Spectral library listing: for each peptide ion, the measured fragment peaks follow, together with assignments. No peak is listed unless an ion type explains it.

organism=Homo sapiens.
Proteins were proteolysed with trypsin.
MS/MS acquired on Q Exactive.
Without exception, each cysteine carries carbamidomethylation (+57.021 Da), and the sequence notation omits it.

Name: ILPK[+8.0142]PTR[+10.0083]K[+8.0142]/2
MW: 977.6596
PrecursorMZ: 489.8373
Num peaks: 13
70.065 34 immonium P
86.097 100 immonium L/I
137.117 94 y1-H2O
199.181 66 a2
227.176 15 b2
234.169 33 int PK[+8.0142]
260.171 5 y4++
328.227 6 y5++
376.753 44 y6++
433.294 7 y7++
519.338 84 y4
655.450 4 y5
752.501 43 y6
Confidence: high

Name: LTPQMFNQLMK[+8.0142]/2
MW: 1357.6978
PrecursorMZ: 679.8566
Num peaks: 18
101.071 47 immonium Q
104.053 25 immonium M
120.081 56 immonium F
137.116 82 y1-H2O
155.127 70 y1
187.144 78 a2
215.139 21 b2
286.168 57 y2
357.156 37 int PQM
399.251 21 y3
564.279 21 y9-NH3++
572.790 52 y9++
641.348 24 y5
788.413 34 y6
919.461 100 y7
1030.491 26 y8-NH3
1047.506 29 y8
1144.558 19 y9
Confidence: high

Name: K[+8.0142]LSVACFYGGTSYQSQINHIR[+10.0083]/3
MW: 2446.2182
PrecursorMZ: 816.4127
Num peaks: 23
185.127 67 y1
198.086 14 int QS-H2O
216.098 17 int QS
232.075 23 int AC
250.200 13 b2
292.128 15 int YQ
298.211 37 y2
435.270 36 y3
494.269 17 y8-H2O++
549.312 84 y4
662.395 53 y5
790.456 34 y6
814.438 39 b7
877.487 100 y7
941.447 26 b17-NH3++
977.493 23 b8
988.512 20 y8-NH3
1005.545 55 y8
1168.602 28 y9
1255.637 17 y10
1256.646 25 y10 iso1
1413.708 16 y12
1470.738 26 y13
Confidence: high

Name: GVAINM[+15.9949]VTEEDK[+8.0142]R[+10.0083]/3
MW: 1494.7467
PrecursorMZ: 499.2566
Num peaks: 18
129.102 100 a2
157.097 36 b2
185.128 27 y1
228.135 15 b3
262.086 19 int NM[+15.9949]
299.171 6 int AIN
321.237 43 y2
361.153 3 int NM[+15.9949]V
398.202 2 y6++
436.261 4 y3
546.274 4 y9-CH4SO++
565.301 5 y4
569.267 2 y9-H2O++
578.271 4 y9++
694.350 7 y5
795.395 24 y6
894.463 15 y7
1091.537 3 y9-CH4SO
Confidence: high